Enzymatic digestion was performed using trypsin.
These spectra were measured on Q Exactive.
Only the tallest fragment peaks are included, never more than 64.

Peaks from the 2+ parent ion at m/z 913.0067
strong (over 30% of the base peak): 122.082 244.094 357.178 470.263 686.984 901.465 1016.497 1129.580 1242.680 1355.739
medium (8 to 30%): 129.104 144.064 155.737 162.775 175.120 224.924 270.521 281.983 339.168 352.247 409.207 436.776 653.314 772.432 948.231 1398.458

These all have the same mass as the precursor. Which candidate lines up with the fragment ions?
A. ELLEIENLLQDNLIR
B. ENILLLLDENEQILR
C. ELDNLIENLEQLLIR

B: ENILLLLDENEQILR. Matched b and y ions by option: 1 for A, 10 for B and 1 for C.

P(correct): 99%
Ions assigned:
  1242.680 y10
  1129.580 y9
  357.178 b3
  1016.497 y8
  1355.739 y11
  244.094 b2
  901.465 y7
  470.263 b4
  339.168 b3-H2O
  772.432 y6
  175.120 y1